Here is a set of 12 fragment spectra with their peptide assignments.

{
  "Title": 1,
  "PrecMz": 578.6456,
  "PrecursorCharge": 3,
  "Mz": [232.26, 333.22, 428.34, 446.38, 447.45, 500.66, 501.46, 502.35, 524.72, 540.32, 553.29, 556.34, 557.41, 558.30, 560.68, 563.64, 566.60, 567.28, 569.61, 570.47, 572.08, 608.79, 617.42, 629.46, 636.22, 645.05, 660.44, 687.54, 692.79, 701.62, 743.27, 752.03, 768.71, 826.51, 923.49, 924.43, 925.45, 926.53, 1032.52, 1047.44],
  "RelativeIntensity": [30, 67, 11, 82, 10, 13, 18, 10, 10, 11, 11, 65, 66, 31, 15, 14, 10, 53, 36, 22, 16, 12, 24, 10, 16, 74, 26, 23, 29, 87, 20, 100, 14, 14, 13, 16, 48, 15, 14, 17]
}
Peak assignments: 232.26 [y2], 333.22 [y3], 428.34 [y4-18], 446.38 [y4], 447.45 [y4 isotope], 501.46 [b5], 524.72 [b10^2+], 553.29 [y10^2+], 557.41 [y5-17], 558.30 [y5-17 isotope], 617.42 [y11^2+], 629.46 [b6], 645.05 [b12^2+], 687.54 [y6], 701.62 [b13^2+], 752.03 [b14^2+]
First choice: GTENVKPYSALQLTGR
Conf.: fairly high, 90%
Not ruled out: none close
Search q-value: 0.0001
Precursor neutral mass: 1732.915 Da

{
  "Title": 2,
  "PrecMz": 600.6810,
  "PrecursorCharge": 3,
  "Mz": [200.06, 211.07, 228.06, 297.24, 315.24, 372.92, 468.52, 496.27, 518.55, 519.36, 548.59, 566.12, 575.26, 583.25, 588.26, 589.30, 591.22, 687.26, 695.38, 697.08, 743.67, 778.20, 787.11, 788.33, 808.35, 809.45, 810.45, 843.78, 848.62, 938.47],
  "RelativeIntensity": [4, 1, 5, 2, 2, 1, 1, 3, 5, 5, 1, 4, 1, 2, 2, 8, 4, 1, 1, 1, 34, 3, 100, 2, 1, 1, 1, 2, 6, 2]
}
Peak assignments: 200.06 [a2], 228.06 [b2], 496.27 [y13^3+], 743.67 [y13^2+], 787.11 [y14^2+], 843.78 [y15^2+]
First choice: NLSPLFGVIDKQDIIK
Conf.: fairly high, 90%
Not ruled out: none close
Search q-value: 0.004
Precursor neutral mass: 1799.021 Da

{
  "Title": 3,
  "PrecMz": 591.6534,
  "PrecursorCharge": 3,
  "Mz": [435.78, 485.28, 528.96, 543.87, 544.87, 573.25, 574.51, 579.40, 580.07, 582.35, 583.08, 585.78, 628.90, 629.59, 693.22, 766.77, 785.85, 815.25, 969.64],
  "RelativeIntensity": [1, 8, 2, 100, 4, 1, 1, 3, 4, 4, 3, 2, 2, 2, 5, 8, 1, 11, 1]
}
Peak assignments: 543.87 [y14^3+], 579.40 [y10^2+], 585.78 [parent-18^3+], 628.90 [y11^2+], 693.22 [y12^2+], 766.77 [y13^2+], 815.25 [y14^2+]
First choice: GSPFQVTWSVRPNVAK
Conf.: fairly high, 90%
Not ruled out: none close
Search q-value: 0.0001
Precursor neutral mass: 1771.938 Da

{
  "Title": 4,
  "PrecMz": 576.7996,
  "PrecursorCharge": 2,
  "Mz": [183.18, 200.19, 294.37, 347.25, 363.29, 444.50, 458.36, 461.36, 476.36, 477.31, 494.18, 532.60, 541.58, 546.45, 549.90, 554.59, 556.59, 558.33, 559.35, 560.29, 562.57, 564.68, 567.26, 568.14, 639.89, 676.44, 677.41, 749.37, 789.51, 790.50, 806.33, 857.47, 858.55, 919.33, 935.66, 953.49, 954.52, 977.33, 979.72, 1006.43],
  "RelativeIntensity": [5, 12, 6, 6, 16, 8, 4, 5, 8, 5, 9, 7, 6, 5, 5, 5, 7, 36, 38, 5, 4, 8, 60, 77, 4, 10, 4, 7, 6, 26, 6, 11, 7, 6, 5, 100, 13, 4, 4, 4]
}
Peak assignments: 183.18 [b2-17], 200.19 [b2], 347.25 [y3], 363.29 [b3], 458.36 [y4-18], 476.36 [y4], 541.58 [y9^2+], 568.14 [parent-18^2+], 676.44 [y6], 677.41 [b6], 789.51 [b7-17], 790.50 [y7], 806.33 [b7], 935.66 [y8-18], 953.49 [y8], 954.52 [y8 isotope], 1006.43 [b9]
First choice: AQYNSLELSK
Conf.: high, 99%
Not ruled out: none close
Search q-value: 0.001
Precursor neutral mass: 1151.585 Da

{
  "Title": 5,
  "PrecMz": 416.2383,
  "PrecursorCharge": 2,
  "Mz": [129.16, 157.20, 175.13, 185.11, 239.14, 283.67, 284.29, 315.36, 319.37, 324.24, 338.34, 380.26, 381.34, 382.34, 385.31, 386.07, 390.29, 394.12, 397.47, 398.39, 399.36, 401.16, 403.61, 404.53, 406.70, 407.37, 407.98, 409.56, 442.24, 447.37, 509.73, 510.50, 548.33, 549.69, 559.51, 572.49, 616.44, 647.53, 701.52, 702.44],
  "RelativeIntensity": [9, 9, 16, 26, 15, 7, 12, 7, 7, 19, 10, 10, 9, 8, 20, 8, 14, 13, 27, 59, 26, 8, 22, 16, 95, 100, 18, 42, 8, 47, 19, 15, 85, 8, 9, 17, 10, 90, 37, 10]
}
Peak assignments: 157.20 [a2 or y1-18], 175.13 [y1], 185.11 [b2], 284.29 [b3], 315.36 [y7-18^2+], 319.37 [y3], 324.24 [y7^2+], 385.31 [b4], 390.29 [y4], 407.37 [parent-18^2+], 442.24 [b5], 447.37 [y5], 548.33 [y6], 647.53 [y7]
First choice: IAVTGASGR
Conf.: high, 99%
Not ruled out: none close
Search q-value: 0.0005
Precursor neutral mass: 830.462 Da

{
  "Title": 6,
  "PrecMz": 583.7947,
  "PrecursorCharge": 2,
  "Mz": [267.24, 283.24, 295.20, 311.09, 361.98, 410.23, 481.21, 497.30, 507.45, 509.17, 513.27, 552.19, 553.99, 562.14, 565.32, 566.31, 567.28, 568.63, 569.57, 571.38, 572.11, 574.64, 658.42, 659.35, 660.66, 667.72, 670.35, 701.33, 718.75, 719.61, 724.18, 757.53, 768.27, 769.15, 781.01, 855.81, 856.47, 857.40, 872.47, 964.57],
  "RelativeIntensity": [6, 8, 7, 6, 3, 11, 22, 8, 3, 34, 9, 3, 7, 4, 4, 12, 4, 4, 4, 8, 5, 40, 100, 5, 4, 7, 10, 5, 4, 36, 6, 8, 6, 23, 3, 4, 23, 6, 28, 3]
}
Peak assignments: 267.24 [a2], 295.20 [b2], 410.23 [b3], 481.21 [a4], 509.17 [b4], 574.64 [parent-18^2+], 658.42 [y6], 659.35 [y6 isotope], 757.53 [y7], 872.47 [y8], 964.57 [a9]
First choice: FFDVPETVGR
Conf.: fairly high, 90%
Not ruled out: none close
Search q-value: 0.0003
Precursor neutral mass: 1165.575 Da

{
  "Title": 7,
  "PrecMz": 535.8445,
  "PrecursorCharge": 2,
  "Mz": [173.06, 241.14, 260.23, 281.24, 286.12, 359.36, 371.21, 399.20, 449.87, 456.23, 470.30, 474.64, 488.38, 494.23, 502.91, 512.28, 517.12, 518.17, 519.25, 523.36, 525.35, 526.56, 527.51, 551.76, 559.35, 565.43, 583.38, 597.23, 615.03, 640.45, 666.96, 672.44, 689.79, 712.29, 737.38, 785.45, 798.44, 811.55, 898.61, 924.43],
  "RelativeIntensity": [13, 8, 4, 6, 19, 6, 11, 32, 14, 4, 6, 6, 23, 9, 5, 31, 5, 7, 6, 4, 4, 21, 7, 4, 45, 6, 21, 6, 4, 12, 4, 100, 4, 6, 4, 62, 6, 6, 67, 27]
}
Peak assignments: 173.06 [b2], 260.23 [y2], 286.12 [b3], 359.36 [y3], 371.21 [a4], 399.20 [b4], 449.87 [y8^2+], 470.30 [y4-18], 488.38 [y4], 494.23 [b5-18], 512.28 [b5], 526.56 [parent-18^2+], 559.35 [y5], 565.43 [b6-18], 583.38 [b6], 672.44 [y6], 712.29 [b7], 785.45 [y7], 811.55 [b8], 898.61 [y8], 924.43 [b9]
First choice: TALILAEVLK
Conf.: high, 99%
Not ruled out: none close
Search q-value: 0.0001
Precursor neutral mass: 1069.674 Da

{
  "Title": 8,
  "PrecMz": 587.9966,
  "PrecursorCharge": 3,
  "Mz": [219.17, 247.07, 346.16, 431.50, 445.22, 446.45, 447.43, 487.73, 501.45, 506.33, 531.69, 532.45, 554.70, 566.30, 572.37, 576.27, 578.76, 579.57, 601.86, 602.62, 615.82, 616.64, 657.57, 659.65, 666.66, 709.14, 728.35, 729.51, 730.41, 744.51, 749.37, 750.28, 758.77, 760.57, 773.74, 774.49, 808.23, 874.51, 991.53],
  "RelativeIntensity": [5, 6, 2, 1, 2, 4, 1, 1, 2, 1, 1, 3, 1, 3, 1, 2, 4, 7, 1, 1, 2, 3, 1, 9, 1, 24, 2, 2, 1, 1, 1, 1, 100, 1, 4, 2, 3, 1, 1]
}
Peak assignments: 219.17 [a2], 247.07 [b2], 501.45 [y10^2+], 566.30 [b10^2+], 659.65 [y13^2+], 709.14 [y14^2+], 758.77 [y15^2+], 808.23 [y16^2+]
First choice: FVVVSNDLKEVTVGGAK
Conf.: high, 99%
Not ruled out: none close
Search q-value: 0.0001
Precursor neutral mass: 1760.968 Da

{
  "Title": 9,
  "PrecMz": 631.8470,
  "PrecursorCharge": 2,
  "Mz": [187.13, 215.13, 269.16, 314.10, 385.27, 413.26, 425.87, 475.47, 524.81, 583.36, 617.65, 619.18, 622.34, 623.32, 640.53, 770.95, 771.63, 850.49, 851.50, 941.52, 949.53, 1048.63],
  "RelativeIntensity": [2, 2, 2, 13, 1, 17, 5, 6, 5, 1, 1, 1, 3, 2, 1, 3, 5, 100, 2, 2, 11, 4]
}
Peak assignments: 187.13 [a2], 215.13 [b2], 314.10 [b3], 385.27 [a4], 413.26 [b4], 425.87 [y7^2+], 475.47 [y8^2+], 524.81 [y9^2+], 583.36 [y4], 622.34 [y5-18], 850.49 [y7], 851.50 [y7 isotope], 941.52 [b9], 949.53 [y8], 1048.63 [y9]
First choice: DVVVPLGNFFR
Conf.: high, 99%
Not ruled out: none close
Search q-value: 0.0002
Precursor neutral mass: 1261.679 Da

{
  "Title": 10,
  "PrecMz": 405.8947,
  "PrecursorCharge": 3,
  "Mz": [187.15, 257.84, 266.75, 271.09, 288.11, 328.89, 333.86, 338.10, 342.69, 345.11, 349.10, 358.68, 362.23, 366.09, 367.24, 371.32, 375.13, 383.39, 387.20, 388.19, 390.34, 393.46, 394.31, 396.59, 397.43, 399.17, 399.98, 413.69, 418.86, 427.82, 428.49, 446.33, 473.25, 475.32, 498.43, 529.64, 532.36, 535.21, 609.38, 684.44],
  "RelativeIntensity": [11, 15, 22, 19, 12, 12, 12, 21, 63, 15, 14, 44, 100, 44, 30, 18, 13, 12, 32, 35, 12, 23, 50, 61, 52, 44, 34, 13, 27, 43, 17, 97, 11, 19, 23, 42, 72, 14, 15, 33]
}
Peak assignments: 257.84 [y5-18^2+], 266.75 [y5^2+], 333.86 [b6-18^2+], 342.69 [b6^2+], 362.23 [y3], 371.32 [b7^2+], 418.86 [b8-18^2+], 427.82 [b8^2+], 475.32 [y4], 498.43 [b4], 532.36 [y5], 535.21 [b10^2+], 684.44 [b6]
First choice: VRLEGEGLSQK
Conf.: high, 99%
Not ruled out: none close
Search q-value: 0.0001
Precursor neutral mass: 1214.662 Da

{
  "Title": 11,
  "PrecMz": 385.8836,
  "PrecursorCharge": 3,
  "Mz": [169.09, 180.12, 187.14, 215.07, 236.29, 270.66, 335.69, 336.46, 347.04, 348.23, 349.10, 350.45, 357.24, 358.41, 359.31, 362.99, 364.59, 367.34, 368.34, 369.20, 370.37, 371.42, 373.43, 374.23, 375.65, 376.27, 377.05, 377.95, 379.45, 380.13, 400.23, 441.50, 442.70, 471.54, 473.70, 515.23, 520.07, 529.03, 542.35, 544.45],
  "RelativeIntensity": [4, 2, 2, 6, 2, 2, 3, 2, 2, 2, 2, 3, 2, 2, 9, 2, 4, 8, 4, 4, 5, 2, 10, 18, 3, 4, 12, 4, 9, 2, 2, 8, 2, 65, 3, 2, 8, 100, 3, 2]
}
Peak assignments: 187.14 [a2], 215.07 [b2], 374.23 [y3], 400.23 [b4], 471.54 [y9^2+ or y4], 529.03 [y10^2+], 542.35 [y5]
First choice: VDGKVDAPNIK
Conf.: high, 99%
Not ruled out: none close
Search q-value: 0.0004
Precursor neutral mass: 1154.629 Da

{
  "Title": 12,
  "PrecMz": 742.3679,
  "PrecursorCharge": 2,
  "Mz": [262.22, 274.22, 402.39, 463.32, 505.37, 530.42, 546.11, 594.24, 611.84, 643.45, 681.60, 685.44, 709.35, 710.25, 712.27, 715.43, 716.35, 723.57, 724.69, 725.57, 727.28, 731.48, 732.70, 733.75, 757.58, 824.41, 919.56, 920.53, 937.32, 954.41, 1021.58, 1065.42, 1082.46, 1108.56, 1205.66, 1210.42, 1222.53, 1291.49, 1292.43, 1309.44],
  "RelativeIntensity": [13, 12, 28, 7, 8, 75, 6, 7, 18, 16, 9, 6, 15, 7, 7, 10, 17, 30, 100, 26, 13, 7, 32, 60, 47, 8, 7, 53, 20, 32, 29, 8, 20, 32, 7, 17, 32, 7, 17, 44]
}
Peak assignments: 262.22 [b2], 274.22 [y2], 402.39 [y3], 463.32 [b4], 530.42 [y4], 611.84 [y10^2+], 643.45 [y5], 685.44 [y11^2+], 709.35 [b6-18], 727.28 [b6], 733.75 [parent-18^2+], 757.58 [y6], 824.41 [b7-17], 920.53 [y7], 937.32 [b8-17], 954.41 [b8], 1021.58 [y8], 1065.42 [b9-17], 1082.46 [b9], 1108.56 [y9], 1205.66 [y10-17], 1210.42 [b10], 1222.53 [y10], 1291.49 [b11-18], 1292.43 [b11-17], 1309.44 [b11]
First choice: NFNSTYNIQQVR
Conf.: high, 99%
Not ruled out: none close
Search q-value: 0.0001
Precursor neutral mass: 1482.721 Da

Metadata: The study covers Bathymodiolus thermophilus and Bathymodiolus azoricus. Enzymatic digestion was performed using trypsin. Low-resolution MS/MS; allow 0.5 m/z on fragment masses.